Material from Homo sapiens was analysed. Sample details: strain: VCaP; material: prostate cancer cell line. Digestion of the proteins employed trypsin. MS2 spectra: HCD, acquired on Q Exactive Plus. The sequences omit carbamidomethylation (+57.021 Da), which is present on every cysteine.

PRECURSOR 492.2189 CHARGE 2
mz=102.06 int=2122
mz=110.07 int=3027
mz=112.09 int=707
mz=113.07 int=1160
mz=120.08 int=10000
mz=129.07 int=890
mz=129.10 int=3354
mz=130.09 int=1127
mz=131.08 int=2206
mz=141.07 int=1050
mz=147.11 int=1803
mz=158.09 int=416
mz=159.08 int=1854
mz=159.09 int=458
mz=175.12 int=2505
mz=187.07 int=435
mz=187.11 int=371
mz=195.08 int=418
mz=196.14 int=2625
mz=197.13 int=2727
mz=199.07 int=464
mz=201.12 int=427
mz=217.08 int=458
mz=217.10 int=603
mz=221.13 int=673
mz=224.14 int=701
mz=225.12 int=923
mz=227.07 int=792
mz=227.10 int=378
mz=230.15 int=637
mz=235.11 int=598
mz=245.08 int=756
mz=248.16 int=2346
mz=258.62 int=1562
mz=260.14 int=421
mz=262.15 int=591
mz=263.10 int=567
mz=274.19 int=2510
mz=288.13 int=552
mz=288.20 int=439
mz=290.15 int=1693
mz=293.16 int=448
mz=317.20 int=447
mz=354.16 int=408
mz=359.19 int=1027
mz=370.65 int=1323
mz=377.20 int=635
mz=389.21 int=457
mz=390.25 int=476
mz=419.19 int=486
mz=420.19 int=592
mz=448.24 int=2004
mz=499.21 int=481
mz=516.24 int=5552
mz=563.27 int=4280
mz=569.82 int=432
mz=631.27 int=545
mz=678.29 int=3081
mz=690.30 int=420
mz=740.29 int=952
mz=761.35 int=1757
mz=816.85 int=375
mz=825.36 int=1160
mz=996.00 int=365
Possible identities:
- GTFDN[Deamidated]AETK: 0.99
Mods: deamidation on N5 | Elemental formula: C41H62N10O18 | Calculated monoisotopic mass: 982.4244 Da | Precursor error: -1.1 ppm | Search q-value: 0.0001 | From protein: Cytoplasmic dynein 1 heavy chain 1 (DYNC1H1, Q14204) | Order not shown by the fragments: G1-T2
Interpreted peaks: 120.08 imm(F); 563.27 y5; 129.10 y1-18; 678.29 y6; 248.16 y2; 131.08 a2; 102.06 imm(E); 448.24 y4; 159.08 b2; 147.11 y1; 825.36 y7; 130.09 y1-17; 141.07 b2-18; 359.19 y3-18; 230.15 y2-18; 377.20 y3; 288.13 b3-18